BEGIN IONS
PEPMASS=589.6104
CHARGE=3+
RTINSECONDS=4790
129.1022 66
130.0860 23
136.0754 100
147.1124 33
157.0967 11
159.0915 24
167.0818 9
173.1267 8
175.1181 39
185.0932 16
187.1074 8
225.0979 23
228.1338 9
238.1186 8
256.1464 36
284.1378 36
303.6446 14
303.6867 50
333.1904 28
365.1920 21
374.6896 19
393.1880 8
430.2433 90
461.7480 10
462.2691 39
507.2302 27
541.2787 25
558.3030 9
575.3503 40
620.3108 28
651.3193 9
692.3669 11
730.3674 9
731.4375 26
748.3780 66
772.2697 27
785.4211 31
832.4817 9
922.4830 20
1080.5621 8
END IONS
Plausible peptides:
#1 SHMDWDYTGVLTSVR (confidence 99%)
Mods: none
Calculated mass: 1765.8094 Da
Error: +0.0 ppm
Explained intensity: 31%
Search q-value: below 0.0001
Order taken from the database: S1-H2, M3-D6, G9-V10, T12-V14
Peak labels:
136.0754  immonium Y
159.0915  immonium W
175.1181  y1
225.0979  b2
462.2691  y4
575.3503  y5
731.4375  y7
772.2697  b6
832.4817  y8

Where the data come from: The sample was taken from Streptococcus mutans serotype C. The sample: material: cytoplasmic membrane; medium: Terleckyj defined medium; genotype: wild type. Enzymatic digestion was performed using trypsin. The data come from Q Exactive HF.